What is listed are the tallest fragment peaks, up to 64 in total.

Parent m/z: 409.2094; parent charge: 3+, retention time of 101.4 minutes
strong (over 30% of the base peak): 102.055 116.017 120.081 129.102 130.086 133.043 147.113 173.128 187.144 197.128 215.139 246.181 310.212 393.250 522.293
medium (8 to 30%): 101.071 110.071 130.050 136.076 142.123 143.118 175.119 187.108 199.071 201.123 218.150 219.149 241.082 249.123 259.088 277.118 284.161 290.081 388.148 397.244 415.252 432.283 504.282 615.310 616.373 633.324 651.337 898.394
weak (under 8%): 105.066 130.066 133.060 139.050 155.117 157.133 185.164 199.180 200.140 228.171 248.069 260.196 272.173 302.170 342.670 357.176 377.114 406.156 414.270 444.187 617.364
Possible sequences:
1. LTLSC(+57.02)EEFVK | 0.99
Elemental formula: C54H88N12O18S | Monoisotopic mass: 1224.6060 Da | Explained intensity: 72% | Backbone bonds with an ion: 8 of 9 | Protein: Persulfide dioxygenase ETHE1, mitochondrial (ETHE1, O95571) | Residues: 215-224 | Species: Homo sapiens | Precursor neutral mass: 1224.606 Da | Residues the ladder does not order: L1-T2
Ion assignments: 147.113 y1, 246.181 y2, 393.250 y3, 197.128 y3 2+, 522.293 y4, 651.337 y5, 898.394 y7, 215.139 b2, 415.252 b4, 129.102 y1-H2O, 130.086 y1-NH3, 228.171 y2-H2O, 504.282 y4-H2O, 633.324 y5-H2O, 310.212 b3-H2O, 397.244 b4-H2O, 187.144 a2, 173.128 internal-LS-CO, 201.123 internal-LS, 248.069 internal-SC(+57.02), 249.123 internal-EF-CO, 277.118 internal-EF, 284.161 internal-TLS-H2O, 290.081 internal-C(+57.02)E, 302.170 internal-TLS, 377.114 internal-SC(+57.02)E, 102.055 immonium E, 120.081 immonium F, 133.043 immonium C(cam)

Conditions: The biological source of the sample is Homo sapiens. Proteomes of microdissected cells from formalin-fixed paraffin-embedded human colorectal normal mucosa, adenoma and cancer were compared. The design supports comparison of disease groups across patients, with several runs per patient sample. Conditions of this sample: material: colorectal tissue, microdissected cells (FFPE); clinical group: adenoma. The proteins had been digested by trypsin. Which fragmentation method? HCD.